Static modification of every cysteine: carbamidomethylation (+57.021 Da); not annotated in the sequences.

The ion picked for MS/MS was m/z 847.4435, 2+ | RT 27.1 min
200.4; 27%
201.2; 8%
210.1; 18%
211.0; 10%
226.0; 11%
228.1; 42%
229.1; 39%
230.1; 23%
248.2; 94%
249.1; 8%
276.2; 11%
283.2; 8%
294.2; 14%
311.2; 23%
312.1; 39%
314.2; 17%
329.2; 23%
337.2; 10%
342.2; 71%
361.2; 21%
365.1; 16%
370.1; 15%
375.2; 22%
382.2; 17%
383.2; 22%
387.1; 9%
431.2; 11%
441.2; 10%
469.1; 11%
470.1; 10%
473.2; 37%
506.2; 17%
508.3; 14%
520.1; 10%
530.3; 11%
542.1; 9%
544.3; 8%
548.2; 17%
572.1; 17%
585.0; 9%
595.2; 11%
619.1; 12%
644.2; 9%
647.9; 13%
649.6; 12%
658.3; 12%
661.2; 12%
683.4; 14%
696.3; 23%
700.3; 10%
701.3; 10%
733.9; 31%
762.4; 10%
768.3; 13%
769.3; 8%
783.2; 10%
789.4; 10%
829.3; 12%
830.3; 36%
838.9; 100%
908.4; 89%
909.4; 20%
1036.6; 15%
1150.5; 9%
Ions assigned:
mz,ion
248.2,y2
361.2,y3
508.3,y4
696.3,y6
908.4,y8
1036.6,y9
1150.5,y10
647.9,y12++
683.4,y13++
733.9,y14++
228.1,b2
329.2,b3
544.3,b6
658.3,b7
210.1,b2-H2O
311.2,b3-H2O
312.1,b3-NH3
382.2,b4-H2O
383.2,b4-NH3
768.3,b8-H2O
909.4,y8 isotope
Proposed peptides: {"QVTASGNKPDTSFITK": "about even", "QVTASGNKPDTSFLTK": "about even"}
Mass alone cannot separate the I and L versions.

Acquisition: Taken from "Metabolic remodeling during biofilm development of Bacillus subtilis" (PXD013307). The sample was prepared from Bacillus subtilis subsp. subtilis NCIB 3610 = ATCC 6051 = DSM 10. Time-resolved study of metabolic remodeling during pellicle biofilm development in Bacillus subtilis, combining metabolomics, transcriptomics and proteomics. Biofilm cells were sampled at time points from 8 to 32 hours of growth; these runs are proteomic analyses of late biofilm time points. Conditions of this sample: strain: NCIB 3610; material: pellicle biofilm cells; time: 32 h. Proteins were cut into peptides with trypsin. Fragment ions were generated by HCD. Fragment tolerance: 0.5 m/z.